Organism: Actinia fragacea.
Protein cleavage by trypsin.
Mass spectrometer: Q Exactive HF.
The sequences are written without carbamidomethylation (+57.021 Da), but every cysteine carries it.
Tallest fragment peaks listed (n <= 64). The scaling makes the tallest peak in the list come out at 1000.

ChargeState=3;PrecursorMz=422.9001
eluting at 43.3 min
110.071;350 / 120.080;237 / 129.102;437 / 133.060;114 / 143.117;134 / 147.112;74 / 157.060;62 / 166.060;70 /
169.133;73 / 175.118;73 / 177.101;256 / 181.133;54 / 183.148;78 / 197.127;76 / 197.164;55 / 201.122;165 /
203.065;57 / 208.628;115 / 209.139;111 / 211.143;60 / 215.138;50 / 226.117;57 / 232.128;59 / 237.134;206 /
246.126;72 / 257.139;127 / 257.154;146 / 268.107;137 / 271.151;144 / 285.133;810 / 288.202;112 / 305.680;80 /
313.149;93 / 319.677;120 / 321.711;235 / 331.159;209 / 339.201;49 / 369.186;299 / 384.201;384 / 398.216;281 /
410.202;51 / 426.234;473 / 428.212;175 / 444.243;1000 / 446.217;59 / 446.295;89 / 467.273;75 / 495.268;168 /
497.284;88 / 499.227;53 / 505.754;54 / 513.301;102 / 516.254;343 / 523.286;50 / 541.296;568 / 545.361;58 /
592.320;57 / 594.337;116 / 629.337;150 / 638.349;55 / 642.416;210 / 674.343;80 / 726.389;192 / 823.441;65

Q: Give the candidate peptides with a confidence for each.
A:
1. SDKLPPIFHVN	high

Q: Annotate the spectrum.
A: 444.24 b4; 285.13 int(FH); 541.30 b5; 426.23 b4-18; 384.20 int(FHV); 110.07 imm H; 516.25 y4; 369.19 y3; 398.22 int(IFH); 120.08 imm F; 331.16 b3; 237.13 int(HV); 726.39 y6; 495.27 int(PIFH); 629.34 y5; 271.15 b5(2+); 257.14 int(FH-28); 319.68 b6(2+); 594.34 int(PIFHV); 133.06 y1; 209.14 int(HV-28); 513.30 a5; 313.15 b3-18; 497.28 int(IFHV); 183.15 int(LP-28); 823.44 y7; 211.14 int(LP); 232.13 y2; 592.32 int(PPIFH); 203.07 b2; 638.35 b6; 499.23 y4-17; 523.29 b5-18